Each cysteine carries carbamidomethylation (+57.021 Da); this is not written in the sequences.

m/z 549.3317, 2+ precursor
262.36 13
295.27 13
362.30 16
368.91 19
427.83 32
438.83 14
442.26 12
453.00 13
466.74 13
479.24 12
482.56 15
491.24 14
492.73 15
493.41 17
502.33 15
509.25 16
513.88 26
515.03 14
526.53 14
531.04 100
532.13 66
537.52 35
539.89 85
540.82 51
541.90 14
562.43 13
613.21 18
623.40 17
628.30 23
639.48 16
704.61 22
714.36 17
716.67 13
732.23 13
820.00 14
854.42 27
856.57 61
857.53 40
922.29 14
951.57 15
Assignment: KLDSSPLIPK (prob. 90%)
Modified residues: none | Elemental formula: C50H88N12O15 | Precursor error: -0.3 ppm | Intensity explained: 39% | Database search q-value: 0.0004 | Protein: Uncharacterized protein (KP509_34G069000, A0A8T2QKR4) | Protein's organism: Ceratopteris richardii | Order not fixed by the main ion series: K1-L2, D3-S5
Annotation: [(856.57, "y8+"), (531.04, "b5+"), (628.30, "b6+"), (854.42, "b8+"), (427.83, "b8++"), (951.57, "b9+"), (539.89, "prec-H2O++"), (857.53, "y8+ isotope")]

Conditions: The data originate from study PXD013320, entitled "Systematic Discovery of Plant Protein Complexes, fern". The sample derives from Ceratopteris richardii. Sample details: run type: fraction series; material: frond extract; extract: native extract, size exclusion chromatography. The proteins underwent trypsin digestion. Instrument | Orbitrap Fusion. Expect fragment mass errors of up to 0.5 m/z.